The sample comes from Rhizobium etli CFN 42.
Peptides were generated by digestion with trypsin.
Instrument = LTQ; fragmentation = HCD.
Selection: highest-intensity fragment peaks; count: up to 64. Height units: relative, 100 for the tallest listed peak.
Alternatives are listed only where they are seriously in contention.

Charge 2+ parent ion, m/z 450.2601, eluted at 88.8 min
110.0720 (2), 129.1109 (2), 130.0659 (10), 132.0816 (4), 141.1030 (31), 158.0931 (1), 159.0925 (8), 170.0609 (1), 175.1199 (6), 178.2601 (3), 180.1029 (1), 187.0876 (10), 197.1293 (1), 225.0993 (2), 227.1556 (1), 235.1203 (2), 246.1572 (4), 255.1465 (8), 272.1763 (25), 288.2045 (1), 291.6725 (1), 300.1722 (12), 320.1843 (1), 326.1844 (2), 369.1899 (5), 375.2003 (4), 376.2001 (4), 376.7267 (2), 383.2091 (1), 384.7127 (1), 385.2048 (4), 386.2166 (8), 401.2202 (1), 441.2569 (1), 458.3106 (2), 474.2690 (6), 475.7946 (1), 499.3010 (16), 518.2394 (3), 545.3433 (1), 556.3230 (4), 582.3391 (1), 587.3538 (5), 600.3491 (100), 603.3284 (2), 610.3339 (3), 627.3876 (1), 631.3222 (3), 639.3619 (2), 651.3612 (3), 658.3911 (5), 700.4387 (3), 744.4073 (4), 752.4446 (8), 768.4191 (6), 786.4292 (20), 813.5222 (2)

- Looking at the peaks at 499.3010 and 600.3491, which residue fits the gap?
  Gap: 101.0481 | Match: threonine (T) | Residue mass: 101.0477

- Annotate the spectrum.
  175.1199 y1, 272.1763 y2, 386.2166 y3, 499.3010 y4, 600.3491 y5, 786.4292 y6, 300.1722 b2, 401.2202 b3, 158.0931 y1-NH3, 255.1465 y2-NH3, 369.1899 y3-NH3, 582.3391 y5-H2O, 291.6725 y5-H2O 2+, 768.4191 y6-H2O, 384.7127 y6-H2O 2+, 385.2048 y6-NH3 2+, 383.2091 b3-H2O, 610.3339 b5-H2O, 441.2569 precursor-H2O 2+, 159.0925 imm(W)

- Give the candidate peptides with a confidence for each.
  LWTINPR, 99%

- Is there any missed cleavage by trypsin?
  Missed sites: 0.

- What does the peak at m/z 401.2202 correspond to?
  What appears at m/z 401.2202 is b3, namely the first 3 residues (LWT), charge 1+.